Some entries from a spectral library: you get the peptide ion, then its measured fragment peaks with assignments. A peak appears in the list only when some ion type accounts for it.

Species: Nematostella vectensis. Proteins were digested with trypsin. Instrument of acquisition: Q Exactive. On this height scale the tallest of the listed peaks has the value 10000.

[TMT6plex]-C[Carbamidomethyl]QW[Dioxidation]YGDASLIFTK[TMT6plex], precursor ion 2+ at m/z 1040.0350
    120.0807 <757> F immonium
    136.0753 <599> Y immonium
    230.1696 <10000> cleaved tag
    362.2046 <1305> a1
    376.2746 <3562> y1
    390.1995 <2074> b1
    477.3222 <2944> y2
    490.2635 <626> a2
    518.2576 <1010> b2
    624.3900 <4160> y3
    708.3314 <836> a3
    736.3271 <2128> b3
    737.4738 <1613> y4
    850.5589 <707> y5
    871.3954 <1160> a4
    899.3874 <1221> b4
    937.5892 <1117> y6
    1008.6282 <1998> y7
    1071.4382 <4583> b6
    1142.4731 <1148> b7
    1180.6741 <905> y9
    1211.4971 <590> b8-H2O
    1229.5048 <2292> b8
    1314.5946 <612> a9
    1324.5785 <704> b9-H2O
    1342.5902 <2030> b9
    1343.7344 <593> y10
    1455.6743 <1831> b10
    1544.7816 <1022> y11-NH3
    1602.7429 <729> b11
Confidence in the match: 90%

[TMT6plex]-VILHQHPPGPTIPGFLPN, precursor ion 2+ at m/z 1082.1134
    110.0709 <928> H immonium
    133.0601 <811> y1
    155.0806 <1880> int PG
    213.0858 <1395> y2-NH3
    230.1123 <10000> y2
    230.1690 <3132> cleaved tag
    301.2418 <1071> a1
    302.1480 <5376> int PGF
    329.2368 <2925> b1
    343.1956 <1067> y3
    415.2310 <1771> int IPGF
    442.3202 <3271> b2
    555.4038 <3215> b3
    563.3152 <1586> int PPGPTI
    644.3365 <1189> y6
    664.4648 <787> a4
    692.4612 <2520> b4
    820.5195 <4038> b5
    929.5832 <2920> a6
    957.5772 <6953> b6
    1054.6283 <1086> b7
    1208.7012 <850> b9
    1388.7928 <1721> b11-H2O
    1406.8035 <782> b11
    1501.8765 <1731> b12-H2O
    1519.8782 <1667> b12
Confidence in the match: 99%

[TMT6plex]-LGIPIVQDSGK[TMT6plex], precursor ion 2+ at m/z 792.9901
    101.0711 <574> Q immonium
    183.1487 <547> int IP-CO
    211.1433 <620> int IP
    230.1696 <10000> cleaved tag
    315.2585 <1350> a1
    343.2536 <2218> b1
    376.2749 <3025> y1
    400.2749 <7334> b2
    433.2966 <1040> y2
    485.3638 <4409> a3
    513.3589 <7612> b3
    520.3285 <3921> y3
    635.3544 <844> y4
    723.4945 <994> b5
    763.4122 <1497> y5
    822.5611 <662> b6
    862.4813 <1989> y6
    1065.6481 <1161> b8
    1072.6168 <8975> y8
    1242.7238 <1418> y10
Confidence in the match: 99%